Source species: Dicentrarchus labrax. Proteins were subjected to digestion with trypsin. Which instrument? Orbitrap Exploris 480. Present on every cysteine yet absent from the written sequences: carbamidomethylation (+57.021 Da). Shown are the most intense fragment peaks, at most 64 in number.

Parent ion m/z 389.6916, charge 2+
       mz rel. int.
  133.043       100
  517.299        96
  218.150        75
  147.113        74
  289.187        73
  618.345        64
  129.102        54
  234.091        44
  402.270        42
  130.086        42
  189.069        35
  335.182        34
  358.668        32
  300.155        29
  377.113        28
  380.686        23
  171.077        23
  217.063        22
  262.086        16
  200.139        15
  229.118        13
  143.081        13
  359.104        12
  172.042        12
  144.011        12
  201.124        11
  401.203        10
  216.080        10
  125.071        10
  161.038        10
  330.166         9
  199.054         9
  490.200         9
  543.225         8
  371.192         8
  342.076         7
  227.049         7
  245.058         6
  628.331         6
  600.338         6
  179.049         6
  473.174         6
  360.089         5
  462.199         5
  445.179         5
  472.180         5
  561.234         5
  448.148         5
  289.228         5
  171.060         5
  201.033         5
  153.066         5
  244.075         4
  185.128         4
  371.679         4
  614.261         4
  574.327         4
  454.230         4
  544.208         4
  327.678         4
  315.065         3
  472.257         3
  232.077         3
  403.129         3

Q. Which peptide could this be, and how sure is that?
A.
1) CTDLAAK (0.99)

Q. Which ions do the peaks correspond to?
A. 133.043: a1 | 517.299: y5 | 218.150: y2 | 147.113: y1 | 289.187: y3 | 618.345: y6 | 129.102: y1-18 | 234.091: a2 | 402.270: y4 | 130.086: y1-17 | 300.155: DLA internal | 377.113: b3 | 380.686: p-18(2+) | 262.086: b2 | 200.139: y2-18 | 229.118: DL internal | 143.081: AA internal | 359.104: b3-18 | 201.124: y2-17 | 401.203: TDLA internal | 330.166: TDL internal | 490.200: b4 | 543.225: b5-18 | 371.192: DLAA internal | 600.338: y6-18 | 462.199: a4 | 561.234: b5 | 244.075: b2-18 | 185.128: LA internal | 614.261: b6-18

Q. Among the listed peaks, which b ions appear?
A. b2, b3, b4 and b5.

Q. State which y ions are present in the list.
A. y1, y2, y3, y4, y5 and y6.